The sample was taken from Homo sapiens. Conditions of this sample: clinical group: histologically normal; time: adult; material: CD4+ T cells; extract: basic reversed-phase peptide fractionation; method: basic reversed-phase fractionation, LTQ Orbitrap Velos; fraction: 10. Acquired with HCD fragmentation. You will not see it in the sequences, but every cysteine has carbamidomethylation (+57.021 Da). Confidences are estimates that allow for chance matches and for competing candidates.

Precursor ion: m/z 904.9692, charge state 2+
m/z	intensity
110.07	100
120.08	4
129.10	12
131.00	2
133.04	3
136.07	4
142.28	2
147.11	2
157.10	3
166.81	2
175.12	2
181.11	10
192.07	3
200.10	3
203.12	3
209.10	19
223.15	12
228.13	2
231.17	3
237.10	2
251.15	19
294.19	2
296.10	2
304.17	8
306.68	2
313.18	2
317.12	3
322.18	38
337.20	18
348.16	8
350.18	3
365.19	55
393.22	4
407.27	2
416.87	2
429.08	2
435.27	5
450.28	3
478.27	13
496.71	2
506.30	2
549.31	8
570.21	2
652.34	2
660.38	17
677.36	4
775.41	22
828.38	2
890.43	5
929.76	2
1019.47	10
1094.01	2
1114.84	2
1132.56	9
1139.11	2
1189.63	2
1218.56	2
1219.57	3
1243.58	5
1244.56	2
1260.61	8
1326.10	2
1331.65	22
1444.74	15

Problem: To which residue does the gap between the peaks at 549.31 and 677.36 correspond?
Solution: Here the gap is 128.05, a match for glutamine (Q) with its residue mass of 128.06.

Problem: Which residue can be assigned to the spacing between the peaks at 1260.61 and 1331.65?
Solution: Delta = 71.04; match: alanine (A) (residue mass 71.04).

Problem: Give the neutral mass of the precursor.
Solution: 1807.924 Da, i.e. (m/z − 1.00728) × 2.

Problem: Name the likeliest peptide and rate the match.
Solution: [Carbamyl]-IAHLAQIEDDRAAMVI (99%)

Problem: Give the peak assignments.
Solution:
| m/z | ion |
|---|---|
| 110.07 | imm(H) |
| 129.10 | a1 |
| 157.10 | b1 |
| 181.11 | internal AH-CO |
| 200.10 | internal AQ |
| 209.10 | internal AH |
| 223.15 | internal HL-CO |
| 228.13 | b2 |
| 231.17 | y2 |
| 251.15 | internal HL |
| 313.18 | internal LAQ |
| 322.18 | internal AHL |
| 337.20 | a3 |
| 365.19 | b3 |
| 393.22 | internal AHLA |
| 450.28 | a4 |
| 478.27 | b4 |
| 549.31 | b5 |
| 660.38 | y6 |
| 677.36 | b6 |
| 775.41 | y7 |
| 890.43 | y8 |
| 1019.47 | y9 |
| 1132.56 | y10 |
| 1243.58 | y11-NH3 |
| 1260.61 | y11 |
| 1331.65 | y12 |
| 1444.74 | y13 |

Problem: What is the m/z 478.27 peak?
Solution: m/z 478.27 is due to b4, that is, the first 4 residues (IAHL), charge 1+.

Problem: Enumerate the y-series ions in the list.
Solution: y2, y6, y7, y8, y9, y10, y11, y12 and y13.